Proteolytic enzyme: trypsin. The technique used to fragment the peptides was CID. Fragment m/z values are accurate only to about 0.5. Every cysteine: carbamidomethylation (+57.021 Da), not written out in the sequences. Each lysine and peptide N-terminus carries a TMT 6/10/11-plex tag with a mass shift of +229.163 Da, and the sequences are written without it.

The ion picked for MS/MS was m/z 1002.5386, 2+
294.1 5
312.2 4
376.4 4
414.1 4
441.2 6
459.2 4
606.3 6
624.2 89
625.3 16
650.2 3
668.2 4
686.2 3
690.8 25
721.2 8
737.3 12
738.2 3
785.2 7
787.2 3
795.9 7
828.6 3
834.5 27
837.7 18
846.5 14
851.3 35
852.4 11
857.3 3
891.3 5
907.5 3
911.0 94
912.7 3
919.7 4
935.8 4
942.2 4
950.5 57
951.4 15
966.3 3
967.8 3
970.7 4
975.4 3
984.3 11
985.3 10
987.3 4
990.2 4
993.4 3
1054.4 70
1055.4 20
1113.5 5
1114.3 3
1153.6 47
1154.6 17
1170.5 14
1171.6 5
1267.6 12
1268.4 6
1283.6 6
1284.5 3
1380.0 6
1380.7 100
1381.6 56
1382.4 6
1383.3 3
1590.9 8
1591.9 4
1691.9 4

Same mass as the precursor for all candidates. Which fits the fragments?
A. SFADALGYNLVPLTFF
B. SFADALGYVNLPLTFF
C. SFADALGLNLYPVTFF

B = SFADALGYVNLPLTFF.

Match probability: 99%
Interpreted peaks:
| m/z | ion |
|---|---|
| 414.1 | y3 |
| 624.2 | y5 |
| 737.3 | y6 |
| 851.3 | y7 |
| 950.5 | y8 |
| 1113.5 | y9 |
| 1170.5 | y10 |
| 1283.6 | y11 |
| 650.2 | b4 |
| 721.2 | b5 |
| 834.5 | b6 |
| 891.3 | b7 |
| 1054.4 | b8 |
| 1153.6 | b9 |
| 1267.6 | b10 |
| 1380.7 | b11 |
| 1590.9 | b13 |
| 1691.9 | b14 |
| 606.3 | y5-H2O |
| 625.3 | y5 M+1 |
| 738.2 | y6 M+1 |
| 852.4 | y7 M+1 |
| 951.4 | y8 M+1 |
| 1055.4 | b8 M+1 |
| 1114.3 | y9 M+1 |
| 1154.6 | b9 M+1 |
| 1171.6 | y10 M+1 |
| 1268.4 | b10 M+1 |
| 1284.5 | y11 M+1 |
| 1381.6 | b11 M+1 |
| 1591.9 | b13 M+1 |